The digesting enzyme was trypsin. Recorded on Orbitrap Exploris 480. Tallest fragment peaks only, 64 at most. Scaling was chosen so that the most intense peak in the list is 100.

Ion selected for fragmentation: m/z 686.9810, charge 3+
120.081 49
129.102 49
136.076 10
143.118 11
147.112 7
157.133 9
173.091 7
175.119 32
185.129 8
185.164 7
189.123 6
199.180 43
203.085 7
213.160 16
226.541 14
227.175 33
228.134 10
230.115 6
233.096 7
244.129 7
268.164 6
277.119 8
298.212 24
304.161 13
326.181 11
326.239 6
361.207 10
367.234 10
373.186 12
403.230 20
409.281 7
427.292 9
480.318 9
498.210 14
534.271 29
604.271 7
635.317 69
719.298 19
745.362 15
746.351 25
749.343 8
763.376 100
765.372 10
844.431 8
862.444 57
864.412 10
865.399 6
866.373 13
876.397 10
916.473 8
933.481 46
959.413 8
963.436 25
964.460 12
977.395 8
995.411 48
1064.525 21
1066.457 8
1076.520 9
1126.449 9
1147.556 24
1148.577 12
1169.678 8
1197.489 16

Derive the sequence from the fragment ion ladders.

The precursor is at m/z 686.9810, its charge is 3+, and its neutral mass is 2057.921 Da.

Reading from the C-terminal end, the y series starts at water plus a proton (19.018):
y1 175.119: +156.101 = R
y2 304.161: +129.042 = E
y3 403.230: +99.069 = V
y4 534.271: +131.041 = M
y5 635.317: +101.046 = T
y6 763.376: +128.059 = Q
y7 862.444: +99.068 = V
y8 933.481: +71.037 = A
y9 1064.525: +131.044 = M
What remains between the final y ion and the whole peptide (MH+)? 994.40 = a gap, left open

b series, N-terminal residue first, counted from a proton (1.007):
b? 604.271: +603.264 = a gap, left open
b? 719.298: +115.027 = D
b? 866.373: +147.075 = F
b? 995.411: +129.038 = E
b? 1126.449: +131.038 = M
b? 1197.489: +71.040 = A

Together the steps give <603.264>DFEMAVQTMVER, with each open stretch written as its mass.

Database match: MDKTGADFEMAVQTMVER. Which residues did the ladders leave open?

603.264: MDKTGA, 603.269 by calculation
The peptide's calculated mass is 2057.922 Da.

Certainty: 99%
Labelled peaks: [(120.081, "imm(F)"), (175.119, "y1"), (203.085, "internal-MA"), (228.134, "internal-VQ"), (230.115, "internal-QT"), (233.096, "internal-TM"), (244.129, "internal-DK"), (277.119, "internal-FE"), (304.161, "y2"), (373.186, "y6-H2O++"), (403.230, "y3"), (498.210, "b9++"), (534.271, "y4"), (604.271, "b6"), (635.317, "y5"), (719.298, "b7"), (745.362, "y6-H2O"), (746.351, "y6-NH3"), (763.376, "y6"), (844.431, "y7-H2O"), (862.444, "y7"), (866.373, "b8"), (933.481, "y8"), (977.395, "b9-H2O"), (995.411, "b9"), (1064.525, "y9"), (1126.449, "b10"), (1197.489, "b11")]